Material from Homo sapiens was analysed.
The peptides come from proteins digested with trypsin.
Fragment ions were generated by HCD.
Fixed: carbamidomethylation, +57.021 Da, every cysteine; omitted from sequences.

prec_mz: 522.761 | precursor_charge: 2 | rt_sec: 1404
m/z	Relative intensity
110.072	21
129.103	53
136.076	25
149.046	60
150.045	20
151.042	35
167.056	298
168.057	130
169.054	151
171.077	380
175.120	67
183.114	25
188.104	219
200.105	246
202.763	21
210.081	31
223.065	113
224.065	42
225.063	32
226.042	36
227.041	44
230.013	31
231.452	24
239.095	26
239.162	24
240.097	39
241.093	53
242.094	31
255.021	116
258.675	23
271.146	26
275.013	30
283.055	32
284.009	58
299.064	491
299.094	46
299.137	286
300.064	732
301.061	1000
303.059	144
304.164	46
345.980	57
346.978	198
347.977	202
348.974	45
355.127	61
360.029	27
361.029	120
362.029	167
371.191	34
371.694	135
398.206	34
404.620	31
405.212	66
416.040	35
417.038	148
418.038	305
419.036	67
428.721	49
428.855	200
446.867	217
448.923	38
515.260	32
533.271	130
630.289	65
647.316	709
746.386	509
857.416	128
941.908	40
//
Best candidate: [+42.0106]-GAQVNQTER, 0.99
PTMs: acetylation on the N-terminus | Molecular formula: C41H69N15O17 | Calculated mass: 1043.4996 Da | Bond coverage: 7 of 8 | Neutral mass: 1043.507 Da | Order taken from the database: G1-A2
Peaks accounted for: 175.12 = y1 | 304.16 = y2 | 405.21 = y3 | 533.27 = y4 | 647.32 = y5 | 746.39 = y6 | 171.08 = b2 | 299.14 = b3 | 398.21 = b4 | 515.26 = y4-H2O | 630.29 = y5-NH3 | 857.42 = y7-NH3 | 428.72 = y7-H2O²⁺